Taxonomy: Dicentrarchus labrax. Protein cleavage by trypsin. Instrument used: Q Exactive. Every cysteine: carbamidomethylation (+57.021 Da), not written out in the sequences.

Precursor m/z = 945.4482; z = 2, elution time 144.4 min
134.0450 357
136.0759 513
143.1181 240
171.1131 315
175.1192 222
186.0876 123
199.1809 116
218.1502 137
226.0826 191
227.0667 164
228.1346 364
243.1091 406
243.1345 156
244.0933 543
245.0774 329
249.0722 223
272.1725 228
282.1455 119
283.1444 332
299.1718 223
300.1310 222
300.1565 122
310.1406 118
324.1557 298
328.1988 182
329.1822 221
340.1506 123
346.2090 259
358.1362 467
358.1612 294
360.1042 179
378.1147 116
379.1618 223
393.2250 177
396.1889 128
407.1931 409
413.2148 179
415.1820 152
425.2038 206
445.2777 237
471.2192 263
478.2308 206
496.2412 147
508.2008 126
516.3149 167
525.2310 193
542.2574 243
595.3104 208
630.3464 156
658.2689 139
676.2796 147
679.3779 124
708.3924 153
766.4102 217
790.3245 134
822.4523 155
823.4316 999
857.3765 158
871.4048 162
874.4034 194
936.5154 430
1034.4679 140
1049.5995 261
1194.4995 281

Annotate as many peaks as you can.
| m/z | ion |
|---|---|
| 134.0450 | y1 |
| 226.0826 | b2-H2O |
| 227.0667 | b2-NH3 |
| 244.0933 | b2 |
| 249.0722 | y2 |
| 282.1455 | internal-GLE-H2O |
| 299.1718 | internal-NLA |
| 300.1310 | internal-NQG |
| 300.1565 | internal-GLE |
| 340.1506 | internal-LED-H2O |
| 358.1362 | b3 |
| 358.1612 | internal-LED |
| 360.1042 | y3-H2O |
| 378.1147 | y3 |
| 413.2148 | internal-LNQG |
| 415.1820 | internal-GLED |
| 471.2192 | b4 |
| 525.2310 | b5-NH3 |
| 542.2574 | b5 |
| 658.2689 | y6-H2O |
| 676.2796 | y6 |
| 790.3245 | y7 |
| 857.3765 | b8-NH3 |
| 874.4034 | b8 |

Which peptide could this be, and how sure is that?
NENLAANFLLNQGLEDD (99%)